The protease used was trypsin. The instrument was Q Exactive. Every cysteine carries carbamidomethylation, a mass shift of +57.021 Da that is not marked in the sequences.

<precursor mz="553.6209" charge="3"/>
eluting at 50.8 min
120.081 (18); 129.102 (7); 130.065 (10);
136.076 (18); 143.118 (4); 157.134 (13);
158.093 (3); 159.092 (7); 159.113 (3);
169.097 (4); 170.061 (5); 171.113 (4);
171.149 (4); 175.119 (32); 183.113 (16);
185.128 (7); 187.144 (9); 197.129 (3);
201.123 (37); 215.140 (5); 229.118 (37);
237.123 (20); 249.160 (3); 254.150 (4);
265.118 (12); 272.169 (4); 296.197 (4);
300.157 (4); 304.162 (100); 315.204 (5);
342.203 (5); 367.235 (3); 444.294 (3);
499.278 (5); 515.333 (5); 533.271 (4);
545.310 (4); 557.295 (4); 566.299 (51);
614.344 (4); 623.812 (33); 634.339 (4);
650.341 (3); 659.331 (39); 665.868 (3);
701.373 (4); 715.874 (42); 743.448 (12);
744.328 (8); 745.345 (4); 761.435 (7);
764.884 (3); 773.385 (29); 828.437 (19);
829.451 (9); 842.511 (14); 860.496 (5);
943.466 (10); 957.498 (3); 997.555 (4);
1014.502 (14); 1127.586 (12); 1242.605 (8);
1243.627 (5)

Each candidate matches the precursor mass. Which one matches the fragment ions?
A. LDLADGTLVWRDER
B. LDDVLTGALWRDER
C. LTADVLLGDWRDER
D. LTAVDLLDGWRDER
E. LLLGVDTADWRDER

The peptide is LDLADGTLVWRDER (A). The number of matched b and y ions is 9 for A, 5 for B, 4 for C, 4 for D and 3 for E.

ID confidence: secure, 99%
Marked peaks: 157.134 internal LA-CO, 158.093 y1-NH3, 159.092 immonium W, 175.119 y1, 185.128 internal LA, 187.144 internal TL-CO, 197.129 internal TL-H2O, 201.123 a2, 215.140 internal TL, 229.118 b2, 300.157 internal DLA, 304.162 y2, 342.203 b3, 557.295 y9-H2O²⁺, 566.299 y9²⁺, 623.812 y10²⁺, 659.331 y11²⁺, 715.874 y12²⁺, 773.385 y13²⁺